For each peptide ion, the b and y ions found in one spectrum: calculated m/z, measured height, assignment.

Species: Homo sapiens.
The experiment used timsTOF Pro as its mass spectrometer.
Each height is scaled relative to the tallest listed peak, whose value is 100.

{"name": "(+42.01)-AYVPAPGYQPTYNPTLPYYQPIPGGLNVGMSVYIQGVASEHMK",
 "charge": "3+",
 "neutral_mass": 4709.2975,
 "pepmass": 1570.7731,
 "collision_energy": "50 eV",
 "peaks": [[277.118,58,"b(2)+"],[376.187,63,"b(3)+"],[415.212,87,"y(3)+"],[473.239,62,"b(4)+"],[544.255,100,"y(4)+"],[544.277,25,"b(5)+"],[698.351,58,"b(7)+"],[989.473,45,"b(9)+"],[1087.540,61,"y(21)++"],[1192.609,51,"y(23)++"],[1256.638,51,"y(24)++"],[1350.636,36,"b(12)+"],[1468.228,46,"y(27)++"],[1623.820,61,"y(30)++"]]}

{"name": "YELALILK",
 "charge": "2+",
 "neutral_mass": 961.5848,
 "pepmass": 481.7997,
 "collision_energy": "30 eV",
 "peaks": [[260.197,30,"y(2)+"],[293.113,100,"b(2)+"],[373.281,86,"y(3)+"],[486.365,70,"y(4)+"],[557.402,77,"y(5)+"],[670.486,83,"y(6)+"],[799.529,47,"y(7)+"]]}

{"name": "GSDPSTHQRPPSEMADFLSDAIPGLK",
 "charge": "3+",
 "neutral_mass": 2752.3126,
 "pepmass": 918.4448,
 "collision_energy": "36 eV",
 "peaks": [[414.271,68,"y(4)+"],[545.220,94,"b(6)+"],[682.279,24,"b(7)+"],[688.813,74,"b(13)++"],[689.358,49,"y(13)++"],[754.333,62,"b(14)++"],[789.852,84,"b(15)++"],[800.451,54,"y(8)+"],[810.338,71,"b(8)+"],[913.535,100,"y(9)+"],[966.439,41,"b(9)+"],[972.498,74,"y(18)++"],[977.442,74,"b(18)++"],[1060.604,61,"y(10)+"],[1078.471,75,"b(20)++"],[1160.544,86,"b(11)+"],[1175.631,36,"y(11)+"]]}

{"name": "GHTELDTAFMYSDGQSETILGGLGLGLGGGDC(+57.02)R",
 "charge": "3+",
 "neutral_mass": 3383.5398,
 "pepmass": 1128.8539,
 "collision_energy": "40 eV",
 "peaks": [[335.150,32,"y(2)+"],[507.198,43,"y(4)+"],[538.262,44,"b(5)+"],[564.219,60,"y(5)+"],[594.793,55,"y(13)++"],[621.241,67,"y(6)+"],[707.877,43,"y(15)++"],[734.325,52,"y(7)+"],[791.346,100,"y(8)+"],[822.922,61,"y(17)++"],[825.374,62,"b(8)+"],[827.346,61,"b(15)++"],[904.431,43,"y(9)+"],[930.468,53,"y(19)++"],[961.452,36,"y(10)+"],[972.442,16,"b(9)+"],[1042.449,39,"b(19)++"],[1074.536,37,"y(11)+"],[1098.991,42,"b(20)++"],[1103.483,57,"b(10)+"],[1127.502,55,"b(21)++"],[1131.557,33,"y(12)+"],[1156.013,50,"b(22)++"],[1188.579,54,"y(13)+"],[1212.555,51,"b(23)++"],[1241.066,45,"b(24)++"],[1297.608,42,"b(25)++"],[1301.663,33,"y(14)+"],[1326.118,64,"b(26)++"],[1382.660,64,"b(27)++"],[1414.747,21,"y(15)+"],[1468.605,36,"b(13)+"],[1515.795,44,"y(16)+"]]}

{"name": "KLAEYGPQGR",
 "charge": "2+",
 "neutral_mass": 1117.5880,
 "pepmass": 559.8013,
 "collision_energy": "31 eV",
 "peaks": [[232.140,5,"y(2)+"],[242.186,5,"b(2)+"],[313.223,9,"b(3)+"],[360.199,5,"y(3)+"],[442.266,10,"b(4)+"],[457.252,14,"y(4)+"],[514.273,42,"y(5)+"],[605.329,10,"b(5)+"],[662.351,15,"b(6)+"],[677.337,64,"y(6)+"],[759.404,3,"b(7)+"],[806.379,43,"y(7)+"],[877.416,100,"y(8)+"],[887.462,6,"b(8)+"],[944.484,3,"b(9)+"],[990.500,40,"y(9)+"]]}

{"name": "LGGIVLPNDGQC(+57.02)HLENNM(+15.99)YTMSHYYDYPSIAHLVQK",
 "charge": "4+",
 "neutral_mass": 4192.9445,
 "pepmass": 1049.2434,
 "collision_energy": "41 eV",
 "peaks": [[275.171,20,"y(2)+"],[341.218,57,"b(4)+"],[440.287,100,"b(5)+"],[553.371,40,"b(6)+"],[624.383,32,"y(5)+"],[695.420,61,"y(6)+"],[798.906,78,"y(13)++"],[976.472,15,"y(16)++"],[1155.652,46,"y(10)+"],[1296.088,27,"y(21)++"],[1520.157,63,"b(26)++"]]}

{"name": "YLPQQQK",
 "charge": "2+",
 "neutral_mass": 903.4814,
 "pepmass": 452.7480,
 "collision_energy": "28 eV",
 "peaks": [[403.230,96,"y(3)+"],[531.289,38,"y(4)+"],[628.341,100,"y(5)+"],[630.325,35,"b(5)+"],[741.425,67,"y(6)+"],[758.383,65,"b(6)+"]]}

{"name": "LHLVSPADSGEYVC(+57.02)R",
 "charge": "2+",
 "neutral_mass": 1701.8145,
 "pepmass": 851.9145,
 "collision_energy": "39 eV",
 "peaks": [[251.150,84,"b(2)+"],[364.234,71,"b(3)+"],[463.303,100,"b(4)+"],[550.335,75,"b(5)+"],[597.281,37,"y(4)+"],[647.388,96,"b(6)+"],[718.425,76,"b(7)+"],[783.345,52,"y(6)+"],[833.452,74,"b(8)+"],[870.377,92,"y(7)+"],[920.484,43,"b(9)+"],[977.505,76,"b(10)+"],[1153.494,65,"y(10)+"],[1240.526,93,"y(11)+"],[1339.595,42,"y(12)+"],[1452.679,51,"y(13)+"]]}

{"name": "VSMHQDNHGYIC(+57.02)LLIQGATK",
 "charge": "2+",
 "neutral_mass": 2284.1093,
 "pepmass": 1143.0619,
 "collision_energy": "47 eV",
 "peaks": [[455.207,72,"b(4)+"],[504.278,44,"y(5)+"],[617.362,84,"y(6)+"],[698.293,35,"b(6)+"],[1003.560,100,"y(9)+"],[1473.788,37,"y(13)+"]]}

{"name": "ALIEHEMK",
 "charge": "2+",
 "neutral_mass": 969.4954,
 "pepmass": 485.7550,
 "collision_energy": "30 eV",
 "peaks": [[278.153,17,"y(2)+"],[407.196,34,"y(3)+"],[427.255,17,"b(4)+"],[544.255,100,"y(4)+"],[564.314,15,"b(5)+"],[673.297,87,"y(5)+"],[693.357,14,"b(6)+"],[786.381,37,"y(6)+"],[899.466,19,"y(7)+"]]}

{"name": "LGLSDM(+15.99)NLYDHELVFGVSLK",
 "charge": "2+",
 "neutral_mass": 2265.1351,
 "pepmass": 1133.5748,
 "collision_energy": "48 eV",
 "peaks": [[347.229,50,"y(3)+"],[503.319,100,"y(5)+"],[650.387,48,"y(6)+"],[749.456,5,"y(7)+"],[1519.816,11,"y(13)+"]]}